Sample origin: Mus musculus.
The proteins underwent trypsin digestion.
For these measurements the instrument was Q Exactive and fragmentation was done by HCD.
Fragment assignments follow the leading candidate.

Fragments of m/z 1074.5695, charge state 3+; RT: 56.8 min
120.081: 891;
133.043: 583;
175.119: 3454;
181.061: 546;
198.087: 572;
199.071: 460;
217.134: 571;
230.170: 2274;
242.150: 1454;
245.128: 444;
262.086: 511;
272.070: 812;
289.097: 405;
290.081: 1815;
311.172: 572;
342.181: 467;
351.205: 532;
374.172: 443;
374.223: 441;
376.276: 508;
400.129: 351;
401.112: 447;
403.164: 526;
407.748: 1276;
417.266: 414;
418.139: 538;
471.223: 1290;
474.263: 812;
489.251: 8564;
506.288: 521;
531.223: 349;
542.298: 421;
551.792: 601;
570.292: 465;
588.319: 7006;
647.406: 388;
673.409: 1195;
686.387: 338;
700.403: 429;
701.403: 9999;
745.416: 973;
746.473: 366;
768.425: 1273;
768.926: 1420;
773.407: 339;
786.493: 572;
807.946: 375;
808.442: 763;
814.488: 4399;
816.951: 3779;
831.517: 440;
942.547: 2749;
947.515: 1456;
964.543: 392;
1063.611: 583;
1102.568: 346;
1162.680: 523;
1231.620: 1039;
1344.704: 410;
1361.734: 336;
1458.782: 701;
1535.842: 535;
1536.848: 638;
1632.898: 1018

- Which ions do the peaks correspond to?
  175.12 -> y1 +R, 647.41 -> y3 +K[TMT6plex]D, 746.47 -> y4 +V, 964.54 -> y5 +W[Dioxidation], 1063.61 -> y6 +V, 1162.68 -> y7 +V, 1535.84 -> y10 +PFE, 768.43 -> y10^2, 1632.90 -> y11 +P, 816.95 -> y11^2, 374.22 -> b2 +[TMT6plex]-GS, 489.25 -> b3 +D, 588.32 -> b4 +V, 701.40 -> b5 +I, 814.49 -> b6 +L, 942.55 -> b7 +Q, 1102.57 -> b8 +C[Carbamidomethyl], 1231.62 -> b9 +E, 1344.70 -> b10 +I, 947.52 -> y5-NH3, 474.26 -> y5-NH3^2, 807.95 -> y11-H2O^2, 808.44 -> y11-NH3^2, 673.41 -> a5, 786.49 -> a6, 217.13 -> PF-CO internal, 242.15 -> LQ internal, 245.13 -> PF internal, 262.09 -> C[Carbamidomethyl]E-CO internal, 272.07 -> C[Carbamidomethyl]E-H2O internal, 289.10 -> QC[Carbamidomethyl] internal, 290.08 -> C[Carbamidomethyl]E internal, 342.18 -> PPF internal, 374.17 -> PFE internal, 400.13 -> QC[Carbamidomethyl]E-H2O internal, 403.16 -> C[Carbamidomethyl]EI internal, 418.14 -> QC[Carbamidomethyl]E internal, 471.22 -> PPFE internal, 531.22 -> LQC[Carbamidomethyl]E internal, 570.29 -> PPFEV internal, 120.08 -> imm(F), 133.04 -> imm(C(cam)), 230.17 -> cleaved tag, 768.93 -> y10^2+i, 1536.85 -> y10+i

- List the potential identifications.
  [TMT6plex]-GSDVILQC[Carbamidomethyl]EISGTPPFEVVW[Dioxidation]VK[TMT6plex]DR [fairly high]

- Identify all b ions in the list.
  b2, b3, b4, b5, b6, b7, b8, b9 and b10.

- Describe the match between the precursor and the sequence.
  Theory gives m/z 1074.5687; the error is then +0.7 ppm.